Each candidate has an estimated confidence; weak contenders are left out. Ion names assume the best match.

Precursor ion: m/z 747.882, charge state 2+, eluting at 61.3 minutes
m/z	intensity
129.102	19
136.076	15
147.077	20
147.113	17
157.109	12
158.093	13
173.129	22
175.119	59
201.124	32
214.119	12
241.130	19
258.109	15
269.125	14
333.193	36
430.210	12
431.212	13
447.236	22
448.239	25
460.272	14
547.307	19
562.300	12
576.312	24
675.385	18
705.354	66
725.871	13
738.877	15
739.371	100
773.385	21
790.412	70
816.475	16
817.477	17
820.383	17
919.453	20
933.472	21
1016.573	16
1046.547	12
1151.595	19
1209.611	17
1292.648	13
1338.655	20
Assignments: 739.371 precursor-NH3++, 790.412 b6, 705.354 y6, 175.119 y1, 576.312 y5, 933.472 y8, 773.385 b6-NH3, 919.453 b7, 1338.655 y11, 675.385 b5, 820.383 y7, 1209.611 y10, 738.877 precursor-H2O++, 136.076 imm Y, 269.125 b2-NH3, 158.093 y1-NH3, 157.109 y1-H2O, 1046.547 y9, 562.300 b4
Top hit: REYLLDETNSVR
P(correct): 0.99
Chemical formula: C63H103N19O23; Share of listed intensity explained: 58%; Protein: Met-10+ like-protein (HMPREF0397_0168, D5RAD3); Residues: 88-99; Species: Fusobacterium nucleatum; Neutral mass: 1493.749 Da

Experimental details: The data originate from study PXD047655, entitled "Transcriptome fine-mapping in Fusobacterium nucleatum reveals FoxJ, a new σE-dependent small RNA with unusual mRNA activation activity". This one is from Fusobacterium nucleatum subsp. nucleatum ATCC 23726. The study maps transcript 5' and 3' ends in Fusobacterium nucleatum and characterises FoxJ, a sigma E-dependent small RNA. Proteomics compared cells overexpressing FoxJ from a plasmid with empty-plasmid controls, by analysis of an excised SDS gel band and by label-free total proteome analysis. Sample details: strain: ATCC 23726; material: cells; genome: NZ_CP028109.1. Proteolytic enzyme: trypsin. Fragmentation: HCD; instrument: Orbitrap Fusion.